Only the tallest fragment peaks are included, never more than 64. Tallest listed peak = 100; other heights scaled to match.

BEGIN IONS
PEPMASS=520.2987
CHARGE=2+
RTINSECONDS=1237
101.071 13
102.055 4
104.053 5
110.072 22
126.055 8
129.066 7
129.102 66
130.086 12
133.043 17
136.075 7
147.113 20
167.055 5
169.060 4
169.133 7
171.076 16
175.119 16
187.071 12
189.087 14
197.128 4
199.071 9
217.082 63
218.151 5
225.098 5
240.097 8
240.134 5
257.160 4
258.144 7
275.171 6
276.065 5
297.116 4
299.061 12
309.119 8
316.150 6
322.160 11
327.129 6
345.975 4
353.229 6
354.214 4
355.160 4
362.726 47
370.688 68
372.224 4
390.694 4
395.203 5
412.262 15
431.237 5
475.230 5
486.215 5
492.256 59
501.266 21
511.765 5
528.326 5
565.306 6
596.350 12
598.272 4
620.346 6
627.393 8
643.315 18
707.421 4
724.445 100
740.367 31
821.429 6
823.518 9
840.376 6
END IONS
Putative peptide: TDVPVRPQK
Est. probability: 99%
Modified residues: none
Error: +0.6 ppm
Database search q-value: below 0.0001
Source protein: Inter-alpha-trypsin inhibitor heavy chain H5 (ITIH5, Q86UX2)
Protein's organism: Homo sapiens
Measured neutral mass: 1038.583 Da
Fragment matches: 101.071: imm. Q | 129.102: y1-H2O | 130.086: y1-NH3 | 147.113: y1 | 189.087: a2 | 199.071: b2-H2O | 217.082: b2 | 257.160: y2-H2O | 258.144: y2-NH3 | 275.171: y2 | 316.150: b3 | 353.229: internal-PVR | 354.214: y6-NH3^2+ | 362.726: y6^2+ | 372.224: y3 | 412.262: y7^2+ | 528.326: y4 | 627.393: y5 | 707.421: y6-NH3 | 724.445: y6 | 823.518: y7

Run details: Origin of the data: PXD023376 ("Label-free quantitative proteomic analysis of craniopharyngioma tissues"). Organism: Homo sapiens. Frozen tumor tissue digested with trypsin; label-free nanoLC-MS/MS on Ultimate 3000 RSLC with EASY-Spray C18 50 cm column coupled to Q Exactive Plus, data-dependent top-15 HCD acquisition. Experimental condition: material: tumor tissue; clinical group: adamantinomatous craniopharyngioma. Cleaved with trypsin. The fragmentation method was HCD, and the measurements were made on Q Exactive Plus.